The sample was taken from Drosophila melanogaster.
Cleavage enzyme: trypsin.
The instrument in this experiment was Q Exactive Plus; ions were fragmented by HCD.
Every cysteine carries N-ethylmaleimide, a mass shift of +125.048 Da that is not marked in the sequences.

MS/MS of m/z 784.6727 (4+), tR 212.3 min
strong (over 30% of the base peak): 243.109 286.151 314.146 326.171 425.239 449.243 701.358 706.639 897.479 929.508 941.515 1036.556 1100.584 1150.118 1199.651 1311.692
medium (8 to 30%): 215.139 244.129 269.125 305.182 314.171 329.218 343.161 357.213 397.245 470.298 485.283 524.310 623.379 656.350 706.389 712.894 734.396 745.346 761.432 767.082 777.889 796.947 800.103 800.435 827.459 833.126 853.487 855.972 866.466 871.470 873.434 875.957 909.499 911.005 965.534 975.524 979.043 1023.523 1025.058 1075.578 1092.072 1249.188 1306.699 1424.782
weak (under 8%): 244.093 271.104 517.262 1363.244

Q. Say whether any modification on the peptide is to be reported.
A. No, none to report.

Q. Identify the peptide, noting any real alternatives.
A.
1) AGNAPLDVVVQDVFGTKLPVELKNNPDGTK (prob. 99%)

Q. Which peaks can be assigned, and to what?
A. b3 = 243.109, int(QD) = 244.093, a4 = 286.151, y3 = 305.182, b4 = 314.146, int(DVV) = 314.171, int(PLD) = 326.171, int(VQD) = 343.161, int(PLDV) = 425.239, int(VELK) = 470.298, y5 = 517.262, int(PLDVV) = 524.310, int(PLDVVV) = 623.379, y12^2 = 656.350, y13^2 = 712.894, y7 = 745.346, y21^3 = 767.082, y22^3 = 800.103, y15^2 = 827.459, y23^3 = 833.126, y16^2 = 855.972, y24^3 = 871.470, y17^2 = 929.508, y26^3 = 941.515, y18^2 = 979.043, y19^2 = 1036.556, b21^2 = 1075.578, y20-NH3^2 = 1092.072, y20^2 = 1100.584, y21^2 = 1150.118, y22^2 = 1199.651, y23^2 = 1249.188, y24^2 = 1306.699, y12 = 1311.692, y25^2 = 1363.244, y13 = 1424.782

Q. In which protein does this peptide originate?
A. Filamin-A (cher, Q9VEN1), residues 673 to 702.